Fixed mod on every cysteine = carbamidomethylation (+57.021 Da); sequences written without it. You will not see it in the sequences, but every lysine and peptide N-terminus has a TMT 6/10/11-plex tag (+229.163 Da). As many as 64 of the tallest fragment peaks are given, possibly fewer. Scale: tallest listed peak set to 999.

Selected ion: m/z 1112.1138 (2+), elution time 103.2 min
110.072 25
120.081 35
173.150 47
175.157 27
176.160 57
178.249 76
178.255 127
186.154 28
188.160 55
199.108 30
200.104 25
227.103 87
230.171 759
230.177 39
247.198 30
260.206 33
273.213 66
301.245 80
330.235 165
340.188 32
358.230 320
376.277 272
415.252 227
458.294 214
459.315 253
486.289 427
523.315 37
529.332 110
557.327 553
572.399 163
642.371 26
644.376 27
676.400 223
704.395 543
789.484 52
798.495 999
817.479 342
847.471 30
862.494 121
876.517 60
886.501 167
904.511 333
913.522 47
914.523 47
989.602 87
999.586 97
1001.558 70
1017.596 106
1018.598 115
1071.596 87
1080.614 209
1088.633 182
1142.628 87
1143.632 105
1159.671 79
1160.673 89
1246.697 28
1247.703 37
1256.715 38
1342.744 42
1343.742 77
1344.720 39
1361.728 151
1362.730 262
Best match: QGAAFLSIAASDPELM[Oxidation]K [99%]
Bond coverage: 14 of 16
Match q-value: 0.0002
Order not fixed by the main ion series: P13-L15
Peak annotations: 120.081 (immonium F), 199.108 (int. PE-28), 200.104 (int. GAA), 227.103 (int. PE), 230.171 (tag ion), 330.235 (a1), 340.188 (int. PEL), 358.230 (b1), 376.277 (y1), 415.252 (b2), 458.294 (a3), 459.315 (y2-64), 486.289 (b3), 523.315 (y2), 529.332 (a4), 557.327 (b4), 572.399 (y3-64), 676.400 (a5), 704.395 (b5), 789.484 (a6), 798.495 (y5-64), 817.479 (b6), 862.494 (y5), 876.517 (a7), 886.501 (b7-18), 904.511 (b7), 913.522 (y6-64), 914.523 (y6-64 13C), 989.602 (a8), 999.586 (b8-18), 1017.596 (b8), 1018.598 (b8 13C), 1071.596 (y8-64), 1088.633 (b9), 1142.628 (y9-64), 1143.632 (y9-64 13C), 1159.671 (b10), 1160.673 (b10 13C), 1246.697 (b11), 1247.703 (b11 13C), 1342.744 (y11-64), 1361.728 (b12)

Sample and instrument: Sample organism: Desulfitobacterium hafniense DCB-2. Sample details: strain: DCB-2; material: cells; extract: OFF-Gel peptide fraction; fraction: 02. Proteins were proteolysed with trypsin. Tandem mass spectra were obtained on Orbitrap Fusion Lumos by means of HCD fragmentation.